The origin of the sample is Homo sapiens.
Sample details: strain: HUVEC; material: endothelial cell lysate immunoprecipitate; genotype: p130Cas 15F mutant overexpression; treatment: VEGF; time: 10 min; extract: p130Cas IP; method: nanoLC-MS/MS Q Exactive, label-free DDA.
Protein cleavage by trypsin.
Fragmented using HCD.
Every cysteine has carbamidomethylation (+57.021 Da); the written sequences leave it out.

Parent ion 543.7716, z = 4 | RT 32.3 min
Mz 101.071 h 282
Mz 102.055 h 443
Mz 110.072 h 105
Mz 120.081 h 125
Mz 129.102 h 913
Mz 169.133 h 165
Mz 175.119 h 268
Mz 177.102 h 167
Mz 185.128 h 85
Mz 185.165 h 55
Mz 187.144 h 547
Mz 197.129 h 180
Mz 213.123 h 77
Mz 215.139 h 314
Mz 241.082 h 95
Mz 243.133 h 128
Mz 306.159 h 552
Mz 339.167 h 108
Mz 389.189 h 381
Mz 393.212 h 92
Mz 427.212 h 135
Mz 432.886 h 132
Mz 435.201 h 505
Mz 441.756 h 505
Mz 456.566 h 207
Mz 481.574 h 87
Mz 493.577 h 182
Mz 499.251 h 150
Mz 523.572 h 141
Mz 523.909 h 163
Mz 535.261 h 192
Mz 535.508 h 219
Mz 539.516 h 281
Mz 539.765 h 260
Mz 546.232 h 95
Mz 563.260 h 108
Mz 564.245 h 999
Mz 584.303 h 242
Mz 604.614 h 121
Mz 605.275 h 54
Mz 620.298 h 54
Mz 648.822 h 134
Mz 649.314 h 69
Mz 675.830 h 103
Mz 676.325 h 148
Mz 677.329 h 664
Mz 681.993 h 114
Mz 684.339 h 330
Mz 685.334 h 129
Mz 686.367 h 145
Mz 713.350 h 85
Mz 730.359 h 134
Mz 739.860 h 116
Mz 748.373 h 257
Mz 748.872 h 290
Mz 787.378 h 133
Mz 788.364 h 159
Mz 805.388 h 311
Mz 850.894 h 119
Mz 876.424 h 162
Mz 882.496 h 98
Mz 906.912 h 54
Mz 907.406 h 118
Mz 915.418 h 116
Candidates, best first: {"KTLEEEAKTHEAQIQ[Deamidated]EMR": "99%"}
Modified residues: deamidation on Q15
Molecular formula: C90H150N26O34S
Mass error: +2.0 ppm
Intensity explained: 66%
Protein: Myosin-9 (MYH9, P35579)
Taxon: Homo sapiens
Order taken from the database: T2-L3, A7-H10
What each peak is:
y4: 564.25
y5: 677.33
y2: 306.16
internal TL-CO: 187.14
y3: 435.20
immonium E: 102.06
b12^2: 684.34
internal TL: 215.14
y6: 805.39
b13^2 M+1: 748.87
immonium Q: 101.07
precursor-NH3^4: 539.52
y1: 175.12
precursor-NH3^4 M+1: 539.77
b13^2: 748.37
b10^2: 584.30
b12^3: 456.57
internal TL-H2O: 197.13
y7: 876.42
y6-NH3: 788.36
b13^3: 499.25
b11^2: 648.82
b6: 730.36
y6-H2O: 787.38
b11^3: 432.89
internal LE: 243.13
y14^2: 850.89
b13-NH3^2: 739.86
y15^2: 915.42
y17^3: 681.99
y5^2: 339.17
immonium H: 110.07
b12-NH3^2: 675.83
y4-H2O: 546.23
y12^3: 481.57
b2-NH3: 213.12
y15-NH3^2: 906.91